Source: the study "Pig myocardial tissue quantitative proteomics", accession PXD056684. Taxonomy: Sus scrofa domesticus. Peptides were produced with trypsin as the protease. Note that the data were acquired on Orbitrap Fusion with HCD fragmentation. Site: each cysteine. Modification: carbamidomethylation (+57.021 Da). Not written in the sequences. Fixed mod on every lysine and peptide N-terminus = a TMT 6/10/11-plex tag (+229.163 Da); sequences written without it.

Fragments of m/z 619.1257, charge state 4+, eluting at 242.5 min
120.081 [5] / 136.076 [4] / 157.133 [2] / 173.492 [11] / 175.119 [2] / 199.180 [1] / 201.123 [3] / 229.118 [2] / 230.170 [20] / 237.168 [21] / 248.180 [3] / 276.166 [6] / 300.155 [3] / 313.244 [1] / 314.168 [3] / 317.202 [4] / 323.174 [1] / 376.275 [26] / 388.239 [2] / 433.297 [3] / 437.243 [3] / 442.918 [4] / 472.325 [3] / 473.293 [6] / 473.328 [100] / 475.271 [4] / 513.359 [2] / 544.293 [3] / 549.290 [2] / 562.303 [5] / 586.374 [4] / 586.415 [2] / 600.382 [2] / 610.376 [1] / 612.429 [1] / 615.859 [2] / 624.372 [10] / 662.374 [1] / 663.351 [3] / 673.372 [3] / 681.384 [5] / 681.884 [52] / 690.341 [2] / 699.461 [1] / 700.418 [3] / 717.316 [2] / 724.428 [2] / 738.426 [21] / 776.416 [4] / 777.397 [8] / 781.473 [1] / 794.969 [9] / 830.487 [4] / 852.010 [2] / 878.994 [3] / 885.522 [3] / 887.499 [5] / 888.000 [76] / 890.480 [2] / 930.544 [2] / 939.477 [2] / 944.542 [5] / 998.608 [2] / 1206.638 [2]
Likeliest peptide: SASSTNLKDILADLIPK
Assignment confidence: 99%
Formula: C102[13C]12H196N23[15N]3O33
Precursor mass error: -1.4 ppm
Share of listed intensity explained: 81%
Cleavages seen: 16 of 16
Observed mass: 2472.474 Da
Termini: one end was not made by the enzyme
Assignments:
201.123,internal DI-CO
229.118,internal DI
230.170,tag ion
237.168,y2^2
300.155,internal LAD
317.202,b1
376.275,y1
388.239,b2
473.293,internal KD
473.328,y2
475.271,b3
544.293,b4-H2O
562.303,b4
586.374,internal LKD
586.415,y3
615.859,b8-NH3^2
624.372,b8^2
663.351,b5
673.372,b9-NH3^2
681.884,b9^2
699.461,internal LKDI
700.418,internal NLKD
738.426,b10^2
777.397,b6
794.969,b11^2
830.487,b12^2
878.994,b13-H2O^2
888.000,b13^2
890.480,b7
944.542,b14^2